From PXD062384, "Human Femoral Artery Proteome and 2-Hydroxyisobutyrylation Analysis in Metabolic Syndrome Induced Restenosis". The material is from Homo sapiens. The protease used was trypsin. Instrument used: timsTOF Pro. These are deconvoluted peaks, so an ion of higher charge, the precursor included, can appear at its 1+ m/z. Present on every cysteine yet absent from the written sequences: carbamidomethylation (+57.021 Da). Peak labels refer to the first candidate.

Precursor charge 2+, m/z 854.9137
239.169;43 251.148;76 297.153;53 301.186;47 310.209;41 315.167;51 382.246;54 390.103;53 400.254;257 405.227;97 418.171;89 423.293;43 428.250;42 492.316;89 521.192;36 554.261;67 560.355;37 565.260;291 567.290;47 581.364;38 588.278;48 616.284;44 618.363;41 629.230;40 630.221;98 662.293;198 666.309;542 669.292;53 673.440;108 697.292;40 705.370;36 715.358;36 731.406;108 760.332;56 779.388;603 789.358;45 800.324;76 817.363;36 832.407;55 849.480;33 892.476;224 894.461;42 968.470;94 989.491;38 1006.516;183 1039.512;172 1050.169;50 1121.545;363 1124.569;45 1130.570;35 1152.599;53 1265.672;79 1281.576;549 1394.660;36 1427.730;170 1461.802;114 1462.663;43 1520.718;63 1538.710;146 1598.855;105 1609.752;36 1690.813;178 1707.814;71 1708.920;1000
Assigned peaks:
- 405.227: y3
- 565.260: y4
- 666.309: y5
- 779.388: y6
- 892.476: y7
- 1006.516: y8
- 1121.545: y9
- 1281.576: y10
- 1394.660: y11
- 1538.710: y13
- 1609.752: y14
- 315.167: b4
- 428.250: b5
- 588.278: b6
- 989.491: y8-NH3
- 1520.718: y13-H2O
- 297.153: b4-H2O
- 800.324: b8-NH3
- 400.254: a5
Call: VASGICDNLLTCVMR
Match probability: 99%
Next best: none close
Molecular formula: C69H121N21O23S3; Calculated mass: 1707.8106 Da; Matched intensity: 48%; Cleavages seen: 11 of 14; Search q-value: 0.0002; Residues the ladder does not order: S3-G4, V13-R15